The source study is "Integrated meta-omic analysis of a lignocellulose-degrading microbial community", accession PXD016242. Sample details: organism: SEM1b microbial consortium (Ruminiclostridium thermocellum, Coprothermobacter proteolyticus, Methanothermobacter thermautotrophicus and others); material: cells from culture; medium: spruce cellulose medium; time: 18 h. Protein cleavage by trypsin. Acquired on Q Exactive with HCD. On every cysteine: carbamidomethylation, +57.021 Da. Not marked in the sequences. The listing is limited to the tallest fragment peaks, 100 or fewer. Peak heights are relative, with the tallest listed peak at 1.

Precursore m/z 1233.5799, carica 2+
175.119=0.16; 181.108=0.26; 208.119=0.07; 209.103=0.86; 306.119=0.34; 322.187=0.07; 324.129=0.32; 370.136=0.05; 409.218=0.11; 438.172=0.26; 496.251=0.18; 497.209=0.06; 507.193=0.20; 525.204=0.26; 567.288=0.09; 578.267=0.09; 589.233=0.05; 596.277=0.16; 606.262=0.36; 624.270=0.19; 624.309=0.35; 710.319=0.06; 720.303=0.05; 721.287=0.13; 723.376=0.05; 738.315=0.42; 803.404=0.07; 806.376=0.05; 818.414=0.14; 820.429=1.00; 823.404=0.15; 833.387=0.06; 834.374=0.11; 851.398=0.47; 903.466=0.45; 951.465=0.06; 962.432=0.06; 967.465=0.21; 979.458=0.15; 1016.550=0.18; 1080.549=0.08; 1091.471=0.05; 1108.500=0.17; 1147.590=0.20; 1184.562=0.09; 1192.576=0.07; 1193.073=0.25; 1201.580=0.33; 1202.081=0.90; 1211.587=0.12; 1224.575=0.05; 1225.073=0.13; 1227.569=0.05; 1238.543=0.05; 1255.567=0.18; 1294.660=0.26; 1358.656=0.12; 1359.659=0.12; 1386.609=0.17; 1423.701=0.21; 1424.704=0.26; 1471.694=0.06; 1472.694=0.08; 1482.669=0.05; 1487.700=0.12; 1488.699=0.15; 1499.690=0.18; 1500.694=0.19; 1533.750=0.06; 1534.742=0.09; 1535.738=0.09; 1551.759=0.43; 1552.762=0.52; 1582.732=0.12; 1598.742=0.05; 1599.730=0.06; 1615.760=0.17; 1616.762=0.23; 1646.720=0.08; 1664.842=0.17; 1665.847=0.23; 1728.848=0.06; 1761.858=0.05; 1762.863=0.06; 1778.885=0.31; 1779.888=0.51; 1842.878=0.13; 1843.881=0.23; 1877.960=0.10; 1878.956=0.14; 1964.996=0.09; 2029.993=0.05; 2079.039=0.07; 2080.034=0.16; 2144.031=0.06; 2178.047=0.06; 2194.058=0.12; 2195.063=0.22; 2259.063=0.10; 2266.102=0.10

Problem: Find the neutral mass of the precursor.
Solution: With 1.00728 as the proton mass, (m/z − 1.00728) × 2 = 2465.145 Da.

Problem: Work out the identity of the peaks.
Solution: y1 at 175.12; a2 at 181.11; b2 at 209.10; b3-18 at 306.12; y2 at 322.19; b3 at 324.13; y3 at 409.22; b4 at 438.17; y4 at 496.25; a5 at 497.21; b5-18 at 507.19; b5 at 525.20; y5 at 567.29; a6 at 596.28; b6-18 at 606.26; b6 at 624.27; y6 at 624.31; a7 at 710.32; b7-18 at 720.30; b7-17 at 721.29; y7 at 723.38; b7 at 738.32; y8-17 at 803.40; y8 at 820.43; a8 at 823.40; b8-18 at 833.39; b8-17 at 834.37; b8 at 851.40; y9-64 at 903.47; a9 at 951.47; b9-17 at 962.43; y9 at 967.47; b9 at 979.46; y10-64 at 1016.55; y10 at 1080.55; b10-17 at 1091.47; b10 at 1108.50; y11-64 at 1147.59; precursor-64(2+) at 1201.58; precursor-64(2+) iso1 at 1202.08; y11 at 1211.59; precursor-18(2+) at 1224.58; precursor-17(2+) at 1225.07; a11 at 1227.57; b11-17 at 1238.54; b11 at 1255.57; y12-64 at 1294.66; y12 at 1358.66; y12 iso1 at 1359.66; b12 at 1386.61; y13-64 at 1423.70; y13-64 iso1 at 1424.70; a13 at 1471.69; a13 iso1 at 1472.69; b13-17 at 1482.67; y13 at 1487.70; y13 iso1 at 1488.70; b13 at 1499.69; b13 iso1 at 1500.69; y14-64 at 1551.76; y14-64 iso1 at 1552.76; b14-64 at 1582.73; y14-17 at 1598.74; y14 at 1615.76; y14 iso1 at 1616.76; b14 at 1646.72; y15-64 at 1664.84; y15-64 iso1 at 1665.85; y15 at 1728.85; y16-64 at 1778.89; y16-64 iso1 at 1779.89; y17-64 at 1877.96; y17-64 iso1 at 1878.96; y18-64 at 1965.00; y19-64 at 2079.04; y19-64 iso1 at 2080.03; y20-64 at 2194.06; y20-64 iso1 at 2195.06

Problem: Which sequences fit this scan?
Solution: HADNSVNIQEFMIM(+15.99)PVGASSFR (confident)

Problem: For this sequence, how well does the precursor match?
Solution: We calculate m/z 1233.5807, so the error is -0.6 ppm.